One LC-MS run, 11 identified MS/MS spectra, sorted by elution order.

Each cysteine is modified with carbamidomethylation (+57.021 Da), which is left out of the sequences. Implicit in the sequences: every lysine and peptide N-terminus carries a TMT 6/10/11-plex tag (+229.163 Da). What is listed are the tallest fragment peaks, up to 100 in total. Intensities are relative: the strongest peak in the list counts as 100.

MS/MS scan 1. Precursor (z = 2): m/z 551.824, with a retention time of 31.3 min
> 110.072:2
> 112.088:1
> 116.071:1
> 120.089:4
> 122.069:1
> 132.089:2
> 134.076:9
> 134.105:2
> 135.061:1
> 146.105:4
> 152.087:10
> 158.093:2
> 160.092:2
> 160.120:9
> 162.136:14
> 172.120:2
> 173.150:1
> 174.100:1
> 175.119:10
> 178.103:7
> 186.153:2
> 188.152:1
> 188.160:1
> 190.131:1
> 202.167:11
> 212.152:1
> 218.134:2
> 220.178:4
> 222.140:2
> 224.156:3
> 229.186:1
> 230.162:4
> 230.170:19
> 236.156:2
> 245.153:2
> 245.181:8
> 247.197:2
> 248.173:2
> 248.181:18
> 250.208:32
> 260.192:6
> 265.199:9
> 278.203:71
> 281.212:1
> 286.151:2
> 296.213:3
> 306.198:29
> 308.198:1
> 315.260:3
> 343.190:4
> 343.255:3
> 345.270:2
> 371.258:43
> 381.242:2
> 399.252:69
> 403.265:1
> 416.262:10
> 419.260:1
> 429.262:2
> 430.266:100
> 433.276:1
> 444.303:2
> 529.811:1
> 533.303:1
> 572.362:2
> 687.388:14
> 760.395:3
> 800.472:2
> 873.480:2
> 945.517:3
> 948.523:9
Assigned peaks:
175.119,y1
416.262,y3
760.395,y6
343.255,b1
444.303,b2
572.362,b3
687.388,b4
800.472,b5
158.093,y1-NH3
286.151,y2-NH3
315.260,a1
112.088,imm. R-NH3
230.170,tag ion
Sequence: LTQDLQR 0.90
Formula: C44[13C]4H84N13[15N]O15
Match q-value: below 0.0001
Order not fixed by the main ion series: none

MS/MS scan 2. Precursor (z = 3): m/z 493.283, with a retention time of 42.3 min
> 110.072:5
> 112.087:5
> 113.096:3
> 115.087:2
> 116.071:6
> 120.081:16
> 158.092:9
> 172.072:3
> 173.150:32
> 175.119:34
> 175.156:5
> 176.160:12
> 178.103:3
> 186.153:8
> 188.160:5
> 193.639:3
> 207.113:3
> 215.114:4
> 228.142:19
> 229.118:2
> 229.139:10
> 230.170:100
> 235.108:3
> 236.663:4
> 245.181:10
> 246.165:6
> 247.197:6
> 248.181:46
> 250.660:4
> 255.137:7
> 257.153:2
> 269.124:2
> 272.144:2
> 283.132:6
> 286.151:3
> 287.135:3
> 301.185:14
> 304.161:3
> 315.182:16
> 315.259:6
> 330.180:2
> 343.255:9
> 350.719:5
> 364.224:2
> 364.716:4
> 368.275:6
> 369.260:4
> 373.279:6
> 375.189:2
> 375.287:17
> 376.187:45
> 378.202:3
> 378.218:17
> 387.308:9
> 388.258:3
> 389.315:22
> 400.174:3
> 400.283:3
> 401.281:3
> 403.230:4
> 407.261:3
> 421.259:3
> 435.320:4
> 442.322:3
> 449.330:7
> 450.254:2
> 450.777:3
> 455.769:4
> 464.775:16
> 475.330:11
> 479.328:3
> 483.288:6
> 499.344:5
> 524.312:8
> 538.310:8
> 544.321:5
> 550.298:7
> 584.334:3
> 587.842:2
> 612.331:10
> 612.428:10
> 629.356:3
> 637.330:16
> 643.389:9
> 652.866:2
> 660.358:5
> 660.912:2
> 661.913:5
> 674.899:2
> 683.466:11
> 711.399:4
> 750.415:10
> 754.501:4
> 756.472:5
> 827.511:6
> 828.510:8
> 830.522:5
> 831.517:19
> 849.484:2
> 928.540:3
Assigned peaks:
175.119,y1
304.161,y2
403.230,y3
550.298,y4
637.330,y5
750.415,y6
849.484,y7
193.639,b1++
250.660,b2++
629.356,b3
315.182,b3++
364.716,b4++
421.259,b5++
928.540,b6
464.775,b6++
538.310,b7++
587.842,b8++
158.092,y1-NH3
286.151,y2-H2O
287.135,y2-NH3
483.288,b2-NH3
612.331,b3-NH3
711.399,b4-NH3
455.769,b6-H2O++
376.187,int FVE
112.087,imm. R-NH3
120.081,imm. F
230.170,tag ion
Sequence: RNEVLSFVER 0.99
Formula: C62[13C]4H109N18[15N]O19
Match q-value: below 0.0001
Protein: Methionine--tRNA ligase (metG, Q31P47)
Taxon: Synechococcus elongatus
Order not fixed by the main ion series: none

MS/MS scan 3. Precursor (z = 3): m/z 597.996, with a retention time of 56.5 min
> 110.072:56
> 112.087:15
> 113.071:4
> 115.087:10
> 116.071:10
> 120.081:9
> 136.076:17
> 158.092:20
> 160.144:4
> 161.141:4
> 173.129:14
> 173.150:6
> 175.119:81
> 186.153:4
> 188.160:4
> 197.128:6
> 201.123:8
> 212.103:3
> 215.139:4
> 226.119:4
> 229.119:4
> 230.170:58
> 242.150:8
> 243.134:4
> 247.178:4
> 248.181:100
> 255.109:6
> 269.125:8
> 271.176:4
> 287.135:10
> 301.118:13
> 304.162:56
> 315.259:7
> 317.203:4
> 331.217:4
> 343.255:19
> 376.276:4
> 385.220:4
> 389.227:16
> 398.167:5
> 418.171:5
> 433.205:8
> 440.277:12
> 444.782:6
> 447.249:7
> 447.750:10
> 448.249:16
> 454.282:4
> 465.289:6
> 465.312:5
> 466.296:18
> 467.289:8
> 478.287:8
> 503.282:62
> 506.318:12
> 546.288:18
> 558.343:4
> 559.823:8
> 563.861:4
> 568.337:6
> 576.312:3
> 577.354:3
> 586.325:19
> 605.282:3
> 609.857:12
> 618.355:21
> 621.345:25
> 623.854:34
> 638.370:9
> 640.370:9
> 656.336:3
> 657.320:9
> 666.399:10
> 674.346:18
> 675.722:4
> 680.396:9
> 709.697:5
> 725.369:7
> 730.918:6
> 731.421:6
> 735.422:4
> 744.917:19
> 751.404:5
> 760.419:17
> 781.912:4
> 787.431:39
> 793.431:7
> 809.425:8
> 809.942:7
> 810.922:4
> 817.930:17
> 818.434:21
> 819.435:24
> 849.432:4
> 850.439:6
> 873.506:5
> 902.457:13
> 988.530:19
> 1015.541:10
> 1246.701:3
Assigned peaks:
175.119,y1
304.162,y2
433.205,y3
546.288,y4
674.346,y5
787.431,y6
902.457,y7
1015.541,y8
586.325,y9++
725.369,y11++
343.255,b1
506.318,b2
621.345,b3
389.227,b4++
503.282,b6++
559.823,b7++
1246.701,b8
623.854,b8++
680.396,b9++
744.917,b10++
158.092,y1-NH3
287.135,y2-NH3
656.336,y5-H2O
657.320,y5-NH3
760.419,b4-NH3
873.506,b5-NH3
988.530,b6-NH3
315.259,a1
201.123,int LD-CO
215.139,int LE-CO
229.119,int LD
242.150,int IQ
243.134,int LE
385.220,int DRL
112.087,imm. R-NH3
136.076,imm. Y
230.170,tag ion
Sequence: IYDRLDIQLEER 0.99
Formula: C76[13C]4H131N20[15N]O25
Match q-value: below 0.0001
Order not fixed by the main ion series: none

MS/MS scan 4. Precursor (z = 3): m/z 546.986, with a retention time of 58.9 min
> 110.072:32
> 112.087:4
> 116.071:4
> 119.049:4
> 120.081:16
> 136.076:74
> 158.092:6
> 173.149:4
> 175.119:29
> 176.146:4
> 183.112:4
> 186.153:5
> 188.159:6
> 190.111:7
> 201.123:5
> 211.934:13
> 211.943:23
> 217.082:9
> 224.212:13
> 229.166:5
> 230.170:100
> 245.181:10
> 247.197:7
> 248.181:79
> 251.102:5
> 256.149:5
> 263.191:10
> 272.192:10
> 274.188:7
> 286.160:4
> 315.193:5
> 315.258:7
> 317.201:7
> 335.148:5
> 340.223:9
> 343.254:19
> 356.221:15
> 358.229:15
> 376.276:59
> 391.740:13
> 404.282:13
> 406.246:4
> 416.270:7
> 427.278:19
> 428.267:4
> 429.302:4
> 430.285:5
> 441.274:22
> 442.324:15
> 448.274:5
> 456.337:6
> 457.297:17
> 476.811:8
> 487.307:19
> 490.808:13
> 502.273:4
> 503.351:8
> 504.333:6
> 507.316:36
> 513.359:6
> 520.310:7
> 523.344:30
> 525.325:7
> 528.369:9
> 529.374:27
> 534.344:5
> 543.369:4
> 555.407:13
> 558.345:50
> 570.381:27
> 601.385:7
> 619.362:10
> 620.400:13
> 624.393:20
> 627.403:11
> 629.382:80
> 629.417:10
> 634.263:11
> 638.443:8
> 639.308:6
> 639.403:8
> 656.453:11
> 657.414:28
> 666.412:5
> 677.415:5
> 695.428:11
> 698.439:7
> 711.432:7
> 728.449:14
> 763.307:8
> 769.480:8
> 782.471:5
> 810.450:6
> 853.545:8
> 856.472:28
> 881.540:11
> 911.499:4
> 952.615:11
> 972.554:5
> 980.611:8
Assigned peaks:
376.276,y1
523.344,y2
624.393,y3
695.428,y4
810.450,y5
911.499,y6
317.201,b1
416.270,b2
487.307,b3
558.345,b4
629.382,b5
728.449,b6
677.415,y4-H2O
601.385,a5
120.081,imm. F
230.170,tag ion
Sequence: SVAAAVTDATFK 0.99
Formula: C68[13C]8H125N15[15N]2O22
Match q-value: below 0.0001
Protein: Thioredoxin 1 (trxA, P12243)
Taxon: Synechococcus elongatus
Order not fixed by the main ion series: none

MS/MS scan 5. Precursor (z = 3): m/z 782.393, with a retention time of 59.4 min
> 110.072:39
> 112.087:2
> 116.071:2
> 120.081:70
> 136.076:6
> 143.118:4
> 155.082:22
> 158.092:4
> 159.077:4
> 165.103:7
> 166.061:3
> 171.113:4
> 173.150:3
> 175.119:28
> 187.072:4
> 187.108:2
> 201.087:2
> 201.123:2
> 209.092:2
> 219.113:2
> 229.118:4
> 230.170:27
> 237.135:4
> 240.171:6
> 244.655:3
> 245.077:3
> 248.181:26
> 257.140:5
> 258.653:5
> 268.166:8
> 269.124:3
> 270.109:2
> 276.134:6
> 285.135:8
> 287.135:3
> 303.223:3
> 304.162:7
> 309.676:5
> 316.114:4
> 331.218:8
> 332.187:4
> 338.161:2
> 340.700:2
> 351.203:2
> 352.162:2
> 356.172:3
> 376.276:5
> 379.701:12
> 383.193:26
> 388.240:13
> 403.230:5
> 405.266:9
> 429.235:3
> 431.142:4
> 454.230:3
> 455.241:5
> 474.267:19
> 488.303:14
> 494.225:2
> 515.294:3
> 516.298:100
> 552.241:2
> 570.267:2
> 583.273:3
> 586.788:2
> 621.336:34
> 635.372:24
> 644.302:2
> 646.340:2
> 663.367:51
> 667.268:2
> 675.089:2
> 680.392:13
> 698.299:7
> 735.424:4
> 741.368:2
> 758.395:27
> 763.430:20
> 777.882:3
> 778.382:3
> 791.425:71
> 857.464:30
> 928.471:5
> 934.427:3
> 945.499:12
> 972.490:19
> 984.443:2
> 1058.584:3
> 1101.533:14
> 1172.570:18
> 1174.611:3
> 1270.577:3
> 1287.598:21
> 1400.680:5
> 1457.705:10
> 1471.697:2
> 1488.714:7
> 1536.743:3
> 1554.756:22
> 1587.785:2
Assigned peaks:
175.119,y1
304.162,y2
403.230,y3
474.267,y4
621.336,y5
758.395,y6
379.701,y6++
857.464,y7
429.235,y7++
972.490,y8
1101.533,y9
1172.570,y10
586.788,y10++
1287.598,y11
644.302,y11++
1400.680,y12
1457.705,y13
1554.756,y14
777.882,y14++
331.218,b1
388.240,b2
516.298,b3
663.367,b4
791.425,b5
945.499,b7
1058.584,b8
1488.714,b12
1587.785,b13
158.092,y1-NH3
287.135,y2-NH3
741.368,y6-NH3
1270.577,y11-NH3
1536.743,y14-H2O
646.340,b4-NH3
928.471,b7-NH3
1471.697,b12-NH3
303.223,a1
488.303,a3
635.372,a4
763.430,a5
143.118,int GL-CO
155.082,int PG
159.077,int DA-CO
171.113,int GL
187.072,int DA
201.087,int AE
201.123,int LD-CO
219.113,int FA
229.118,int LD
237.135,int VH
245.077,int ED
257.140,int HF-CO
268.166,int PGL
276.134,int QF
285.135,int HF
316.114,int DAE
352.162,int DVH
356.172,int HFA
383.193,int PGLD
431.142,int DAED
454.230,int PGLDA
455.241,int VHFA
583.273,int PGLDAE
110.072,imm. H
112.087,imm. R-NH3
120.081,imm. F
230.170,tag ion
778.382,y14++ isotope
Sequence: TGQFQPGLDAEDVHFAVER 0.99
Formula: C101[13C]4H158N27[15N]O33
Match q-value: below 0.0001
Order not fixed by the main ion series: none

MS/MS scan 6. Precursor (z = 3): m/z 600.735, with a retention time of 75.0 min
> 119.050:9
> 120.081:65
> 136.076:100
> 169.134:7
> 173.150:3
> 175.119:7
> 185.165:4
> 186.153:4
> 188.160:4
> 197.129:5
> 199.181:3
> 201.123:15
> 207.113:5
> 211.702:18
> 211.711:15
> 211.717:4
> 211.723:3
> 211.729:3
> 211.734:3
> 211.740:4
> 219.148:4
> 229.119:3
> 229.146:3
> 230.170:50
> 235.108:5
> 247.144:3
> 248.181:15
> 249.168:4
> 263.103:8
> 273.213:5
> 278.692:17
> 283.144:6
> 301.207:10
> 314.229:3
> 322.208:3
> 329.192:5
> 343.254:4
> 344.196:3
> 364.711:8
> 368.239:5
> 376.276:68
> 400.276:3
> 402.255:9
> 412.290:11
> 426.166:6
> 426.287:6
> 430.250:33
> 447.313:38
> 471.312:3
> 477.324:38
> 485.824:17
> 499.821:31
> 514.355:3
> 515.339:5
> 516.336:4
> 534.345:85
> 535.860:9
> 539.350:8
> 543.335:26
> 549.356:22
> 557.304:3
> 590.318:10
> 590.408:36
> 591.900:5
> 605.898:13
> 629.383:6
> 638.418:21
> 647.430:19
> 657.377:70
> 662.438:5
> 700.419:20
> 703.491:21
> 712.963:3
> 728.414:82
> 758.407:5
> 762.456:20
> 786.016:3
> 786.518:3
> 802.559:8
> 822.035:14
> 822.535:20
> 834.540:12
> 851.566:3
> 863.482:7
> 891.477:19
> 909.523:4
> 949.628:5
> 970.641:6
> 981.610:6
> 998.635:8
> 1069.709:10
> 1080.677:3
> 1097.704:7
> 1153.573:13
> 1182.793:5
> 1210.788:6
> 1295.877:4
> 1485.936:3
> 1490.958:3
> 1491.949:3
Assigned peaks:
376.276,y1
477.324,y2
590.408,y3
703.491,y4
802.559,y5
949.628,y6
343.254,b1
400.276,b2
278.692,b3++
851.566,b6
426.287,b6++
998.635,b7
499.821,b7++
1097.704,b8
549.356,b8++
1210.788,b9
605.898,b9++
662.438,b10++
712.963,b11++
516.336,y7-NH3++
539.350,b3-NH3
638.418,b4-NH3
368.239,b5-NH3++
834.540,b6-NH3
981.610,b7-NH3
1080.677,b8-NH3
970.641,a7
1069.709,a8
1182.793,a9
344.196,int PVF
120.081,imm. F
230.170,tag ion
Sequence: IGRVPVFVILTK 0.99
Formula: C81[13C]8H152N18[15N]2O18
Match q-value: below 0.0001
Order not fixed by the main ion series: V4-V6
Another precursor seems to contribute: AEINAYFDISAK, charge 3, m/z 600.67; its peaks: b2 430.250, y2 447.313, y3 534.345, b3 543.335, y4 647.430, b4 657.377, b5 728.414, y5 762.456, b6 891.477, y6 909.523, b8 1153.573

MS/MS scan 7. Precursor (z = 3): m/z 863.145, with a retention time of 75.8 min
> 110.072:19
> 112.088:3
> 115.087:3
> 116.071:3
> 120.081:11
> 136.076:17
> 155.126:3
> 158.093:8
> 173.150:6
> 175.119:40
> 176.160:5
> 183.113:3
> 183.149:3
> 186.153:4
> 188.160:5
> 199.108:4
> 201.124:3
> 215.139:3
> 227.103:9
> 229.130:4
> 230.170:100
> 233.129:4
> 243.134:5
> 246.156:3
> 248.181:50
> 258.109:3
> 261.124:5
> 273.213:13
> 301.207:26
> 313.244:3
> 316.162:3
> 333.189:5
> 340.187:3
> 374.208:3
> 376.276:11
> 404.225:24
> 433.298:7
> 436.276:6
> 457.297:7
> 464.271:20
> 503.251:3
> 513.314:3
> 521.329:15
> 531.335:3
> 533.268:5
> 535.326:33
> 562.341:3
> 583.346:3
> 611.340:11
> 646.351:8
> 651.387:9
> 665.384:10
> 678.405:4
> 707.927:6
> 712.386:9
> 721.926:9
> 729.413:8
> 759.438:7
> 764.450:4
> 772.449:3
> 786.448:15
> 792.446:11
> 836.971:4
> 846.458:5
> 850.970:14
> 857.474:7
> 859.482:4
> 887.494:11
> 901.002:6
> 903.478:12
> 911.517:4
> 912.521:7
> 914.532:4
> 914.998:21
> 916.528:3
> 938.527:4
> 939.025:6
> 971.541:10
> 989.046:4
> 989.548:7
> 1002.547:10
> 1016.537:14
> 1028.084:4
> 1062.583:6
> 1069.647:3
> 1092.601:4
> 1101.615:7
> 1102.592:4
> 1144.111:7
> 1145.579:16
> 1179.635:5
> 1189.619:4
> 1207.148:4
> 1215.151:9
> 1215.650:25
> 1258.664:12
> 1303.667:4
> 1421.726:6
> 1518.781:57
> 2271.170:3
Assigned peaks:
175.119,y1
246.156,y2
333.189,y3
404.225,y4
533.268,y5
646.351,y6
759.438,y7
887.494,y8
1016.537,y9
1145.579,y10
1258.664,y11
1421.726,y12
1518.781,y13
938.527,y14++
989.046,y15++
1062.583,y16++
1144.111,y17++
301.207,b1
464.271,b2
611.340,b3
712.386,b4
1069.647,b5
535.326,b5++
665.384,b7++
721.926,b8++
786.448,b9++
850.970,b10++
914.998,b11++
971.541,b12++
1028.084,b13++
1092.601,b14++
1207.148,b17++
158.093,y1-NH3
229.130,y2-NH3
316.162,y3-NH3
273.213,a1
436.276,a2
583.346,a3
857.474,prec-NH3+++
215.139,int LE-CO
233.129,int PY-CO
243.134,int LE
258.109,int EQ
261.124,int PY
374.208,int PYL
503.251,int PYLE
112.088,imm. R-NH3
120.081,imm. F
136.076,imm. Y
230.170,tag ion
939.025,y14++ isotope
989.548,y15++ isotope
Sequence: AYFTKPYLEEQLLEASAR 0.99
Formula: C114[13C]8H189N25[15N]2O34
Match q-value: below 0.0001
Protein: histidine kinase (Synpcc7942_1014, Q31PH5)
Taxon: Synechococcus elongatus
Order not fixed by the main ion series: none

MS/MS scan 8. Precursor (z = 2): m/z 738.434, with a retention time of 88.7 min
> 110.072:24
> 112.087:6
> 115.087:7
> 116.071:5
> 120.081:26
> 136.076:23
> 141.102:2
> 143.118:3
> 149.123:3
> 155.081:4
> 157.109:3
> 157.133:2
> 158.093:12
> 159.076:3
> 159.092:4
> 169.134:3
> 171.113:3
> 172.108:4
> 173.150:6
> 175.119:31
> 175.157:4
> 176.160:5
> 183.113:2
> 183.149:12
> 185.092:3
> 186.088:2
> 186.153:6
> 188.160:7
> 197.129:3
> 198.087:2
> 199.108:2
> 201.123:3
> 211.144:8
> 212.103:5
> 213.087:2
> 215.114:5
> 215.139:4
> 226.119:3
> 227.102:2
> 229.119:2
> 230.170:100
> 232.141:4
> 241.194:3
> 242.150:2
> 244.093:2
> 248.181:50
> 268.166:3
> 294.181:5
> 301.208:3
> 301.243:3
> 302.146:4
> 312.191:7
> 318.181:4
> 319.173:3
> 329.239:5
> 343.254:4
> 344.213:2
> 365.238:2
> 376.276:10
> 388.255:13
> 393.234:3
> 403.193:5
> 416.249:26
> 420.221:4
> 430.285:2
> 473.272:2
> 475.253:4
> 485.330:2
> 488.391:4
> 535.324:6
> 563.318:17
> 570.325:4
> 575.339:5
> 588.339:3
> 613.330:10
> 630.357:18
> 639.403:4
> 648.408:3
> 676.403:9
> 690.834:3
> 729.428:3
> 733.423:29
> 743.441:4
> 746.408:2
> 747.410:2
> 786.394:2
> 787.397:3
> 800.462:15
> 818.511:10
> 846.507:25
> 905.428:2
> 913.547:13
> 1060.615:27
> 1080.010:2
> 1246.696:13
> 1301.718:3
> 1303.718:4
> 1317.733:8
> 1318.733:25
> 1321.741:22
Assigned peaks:
175.119,y1
232.141,y2
319.173,y3
420.221,y4
630.357,y6
743.441,y7
800.462,y8
913.547,y9
1060.615,y10
416.249,b1
563.318,b2
676.403,b3
733.423,b4
846.507,b5
157.109,y1-H2O
158.093,y1-NH3
215.114,y2-NH3
302.146,y3-NH3
403.193,y4-NH3
613.330,y6-NH3
388.255,a1
535.324,a2
648.408,a3
818.511,a5
729.428,prec-H2O++
268.166,int GLP
294.181,int PIT-H2O
312.191,int PIT
318.181,int FLG
112.087,imm. R-NH3
120.081,imm. F
159.092,imm. W
230.170,tag ion
Sequence: WFLGLPITSGR 0.99
Formula: C68[13C]4H111N16[15N]O16
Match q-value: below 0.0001
Order not fixed by the main ion series: P6-I7

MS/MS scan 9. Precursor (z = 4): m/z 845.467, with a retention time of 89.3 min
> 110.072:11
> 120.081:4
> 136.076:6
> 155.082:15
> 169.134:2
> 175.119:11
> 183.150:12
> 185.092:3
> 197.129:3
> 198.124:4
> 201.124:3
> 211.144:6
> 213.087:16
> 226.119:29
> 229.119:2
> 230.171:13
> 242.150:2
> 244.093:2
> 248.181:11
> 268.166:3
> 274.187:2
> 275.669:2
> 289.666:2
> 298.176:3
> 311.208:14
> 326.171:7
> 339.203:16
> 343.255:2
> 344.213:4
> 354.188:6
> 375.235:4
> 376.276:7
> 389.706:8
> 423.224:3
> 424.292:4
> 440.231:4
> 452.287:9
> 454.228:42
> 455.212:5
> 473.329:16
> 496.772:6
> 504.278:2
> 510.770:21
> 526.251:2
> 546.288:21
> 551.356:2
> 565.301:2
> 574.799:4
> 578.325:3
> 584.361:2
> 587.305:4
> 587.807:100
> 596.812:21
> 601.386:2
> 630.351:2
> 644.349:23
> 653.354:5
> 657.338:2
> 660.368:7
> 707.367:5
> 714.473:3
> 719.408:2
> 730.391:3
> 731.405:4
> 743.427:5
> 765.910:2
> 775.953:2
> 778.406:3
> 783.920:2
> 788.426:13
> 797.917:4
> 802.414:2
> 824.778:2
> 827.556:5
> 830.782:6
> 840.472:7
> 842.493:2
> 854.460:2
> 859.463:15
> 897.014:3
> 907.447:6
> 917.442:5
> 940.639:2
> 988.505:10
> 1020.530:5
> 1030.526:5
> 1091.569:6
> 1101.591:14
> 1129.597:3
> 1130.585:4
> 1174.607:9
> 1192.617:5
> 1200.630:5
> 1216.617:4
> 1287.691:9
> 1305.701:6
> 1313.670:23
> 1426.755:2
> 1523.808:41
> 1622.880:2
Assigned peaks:
175.119,y1
274.187,y2
375.235,y3
504.278,y4
660.368,y6
731.405,y7
788.426,y8
859.463,y9
988.505,y10
1101.591,y11
1216.617,y12
1313.670,y13
657.338,y13++
1426.755,y14
1523.808,y15
1622.880,y16
344.213,b1
578.325,b3
289.666,b3++
707.367,b4
354.188,b4++
778.406,b5
389.706,b5++
907.447,b6
454.228,b6++
1020.530,b7
510.770,b7++
1091.569,b8
546.288,b8++
1192.617,b9
596.812,b9++
1305.701,b10
653.354,b10++
730.391,b12++
765.910,b13++
1174.607,b9-H2O
587.807,b9-H2O++
1287.691,b10-H2O
644.349,b10-H2O++
155.082,int PG
169.134,int VP-CO
183.150,int IP-CO
185.092,int PD-CO
197.129,int VP
201.124,int TV
211.144,int IP
213.087,int PD
226.119,int PGA
229.119,int DI
242.150,int GAI
268.166,int IPG
326.171,int LPD
339.203,int IPGA
423.224,int PLPD
452.287,int PGAIL
455.212,int PDIE
526.251,int PDIEA
551.356,int PGAILV
110.072,imm. H
230.171,tag ion
Sequence: NPHEAEIATIPGAILVPLPDIEAGAGVETVR 0.99
Formula: C148[13C]4H249N38[15N]O47
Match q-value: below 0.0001
Order not fixed by the main ion series: P2-H3, P11-G12, G26-V27
Another precursor seems to contribute: NLTEDDLVAISGHILLQPK, charge 3, m/z 845.49; its peaks: y1 376.276, y2 473.329, y3 601.386, y4 714.473, b5 802.414, y5 827.556, b6 917.442, y6 940.639, b7 1030.526, b8 1129.597, b9 1200.630

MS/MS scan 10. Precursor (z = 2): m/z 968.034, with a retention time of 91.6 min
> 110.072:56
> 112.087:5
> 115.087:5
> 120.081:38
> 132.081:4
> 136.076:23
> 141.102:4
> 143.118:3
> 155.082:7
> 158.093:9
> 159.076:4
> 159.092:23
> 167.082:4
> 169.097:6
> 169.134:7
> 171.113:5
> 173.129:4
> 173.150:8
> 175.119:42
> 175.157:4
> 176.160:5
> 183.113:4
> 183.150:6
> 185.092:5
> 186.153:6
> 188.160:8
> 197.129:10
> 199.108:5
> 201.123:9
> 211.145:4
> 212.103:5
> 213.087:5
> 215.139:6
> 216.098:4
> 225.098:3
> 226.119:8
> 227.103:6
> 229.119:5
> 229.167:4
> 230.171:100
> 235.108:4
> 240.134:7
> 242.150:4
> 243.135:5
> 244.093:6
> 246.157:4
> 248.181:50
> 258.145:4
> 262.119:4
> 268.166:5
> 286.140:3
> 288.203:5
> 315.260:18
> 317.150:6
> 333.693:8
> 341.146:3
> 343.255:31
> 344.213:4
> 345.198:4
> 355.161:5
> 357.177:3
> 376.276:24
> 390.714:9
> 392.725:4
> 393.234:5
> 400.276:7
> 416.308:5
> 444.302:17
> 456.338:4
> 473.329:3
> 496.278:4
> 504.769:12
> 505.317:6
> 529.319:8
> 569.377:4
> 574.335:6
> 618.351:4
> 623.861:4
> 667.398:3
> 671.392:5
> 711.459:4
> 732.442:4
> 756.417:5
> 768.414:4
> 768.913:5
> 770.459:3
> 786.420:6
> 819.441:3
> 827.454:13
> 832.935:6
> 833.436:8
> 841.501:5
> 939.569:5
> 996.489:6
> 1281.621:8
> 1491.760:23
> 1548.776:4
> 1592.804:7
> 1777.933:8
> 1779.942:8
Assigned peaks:
175.119,y1
996.489,y8
1281.621,y11
1491.760,y13
1592.804,y14
343.255,b1
444.302,b2
711.459,b5
939.569,b7
158.093,y1-NH3
315.260,a1
416.308,a2
268.166,int PLG
286.140,int GVE
496.278,int PLGVE
112.087,imm. R-NH3
120.081,imm. F
230.171,tag ion
Sequence: LTPLGVEIFNFQGDR 0.90
Formula: C86[13C]4H140N21[15N]O25
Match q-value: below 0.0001
Protein: Glutamine--fructose-6-phosphate aminotransferase [isomerizing] (glmS, Q31QV3)
Taxon: Synechococcus elongatus
Order not fixed by the main ion series: P3-L4, V6-E7, I8-D14

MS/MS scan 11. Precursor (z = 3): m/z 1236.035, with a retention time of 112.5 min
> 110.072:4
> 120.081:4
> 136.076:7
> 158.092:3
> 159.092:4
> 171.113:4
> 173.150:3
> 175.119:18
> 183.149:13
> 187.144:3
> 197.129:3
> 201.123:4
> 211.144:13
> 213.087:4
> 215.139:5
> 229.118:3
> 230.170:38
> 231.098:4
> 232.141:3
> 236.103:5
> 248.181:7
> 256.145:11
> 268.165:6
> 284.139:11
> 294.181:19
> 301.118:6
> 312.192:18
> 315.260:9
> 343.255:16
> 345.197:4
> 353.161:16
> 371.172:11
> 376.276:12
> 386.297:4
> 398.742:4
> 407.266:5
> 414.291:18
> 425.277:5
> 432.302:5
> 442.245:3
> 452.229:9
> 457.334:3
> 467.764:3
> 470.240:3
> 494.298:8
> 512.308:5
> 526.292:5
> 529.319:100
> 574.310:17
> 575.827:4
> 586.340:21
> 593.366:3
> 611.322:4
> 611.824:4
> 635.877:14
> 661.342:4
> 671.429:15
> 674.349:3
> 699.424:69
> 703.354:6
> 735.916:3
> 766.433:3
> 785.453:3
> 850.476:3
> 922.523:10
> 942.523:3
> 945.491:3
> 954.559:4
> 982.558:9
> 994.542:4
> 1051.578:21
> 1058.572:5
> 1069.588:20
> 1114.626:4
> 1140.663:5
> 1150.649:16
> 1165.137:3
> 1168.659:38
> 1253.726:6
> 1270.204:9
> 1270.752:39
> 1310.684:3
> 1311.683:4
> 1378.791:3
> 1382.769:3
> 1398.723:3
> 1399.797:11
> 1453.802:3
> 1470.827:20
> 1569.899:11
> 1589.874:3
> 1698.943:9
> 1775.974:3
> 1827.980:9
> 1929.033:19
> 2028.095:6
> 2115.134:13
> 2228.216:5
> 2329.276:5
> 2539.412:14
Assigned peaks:
175.119,y1
574.310,y5
703.354,y6
1270.752,y9
635.877,y9++
1399.797,y10
1470.827,y11
735.916,y11++
1569.899,y12
785.453,y12++
1698.943,y13
1827.980,y14
1929.033,y15
2028.095,y16
2115.134,y17
2228.216,y18
2329.276,y19
1165.137,y19++
2539.412,y21
1270.204,y21++
1589.874,y27++
343.255,b1
414.291,b2
158.092,y1-NH3
1253.726,y9-NH3
1382.769,y10-NH3
1453.802,y11-NH3
1051.578,b8-NH3
1150.649,b9-NH3
315.260,a1
386.297,a2
268.165,int GLP
294.181,int PIT-H2O
312.192,int PIT
353.161,int PWS-H2O
371.172,int PWS
425.277,int PITL
470.240,int PWSV
512.308,int PITLS
159.092,imm. W
230.170,tag ion
Sequence: LANGLPWSVPITLSVTEEVAEPLKEGGWVR 0.99
Formula: C165[13C]8H275N39[15N]2O48
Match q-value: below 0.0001
Protein: Sulfate adenylyltransferase (sat, Q31RJ2)
Taxon: Synechococcus elongatus
Order not fixed by the main ion series: G4-V9, P10-I11, P22-K24, G26-V29

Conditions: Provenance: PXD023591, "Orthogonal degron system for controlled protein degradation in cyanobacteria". The sample was obtained from Synechococcus elongatus PCC 7942 = FACHB-805. Acetone precipitation, TFE-assisted reduction/alkylation, trypsin/LysC digestion, C18 StageTip cleanup, TMT labelling and pooling; nanoLC C18 125-min gradient on Q Exactive HF-X, top-15 HCD DDA. Sample details: strain: PCC 7942; method: TMT labelling, nanoLC-MS/MS Q Exactive HF-X, HCD DDA; mixed conditions: uninduced, 2 h induced, 4 h induced degron system (3 replicates each). Peptides were generated by digestion with trypsin.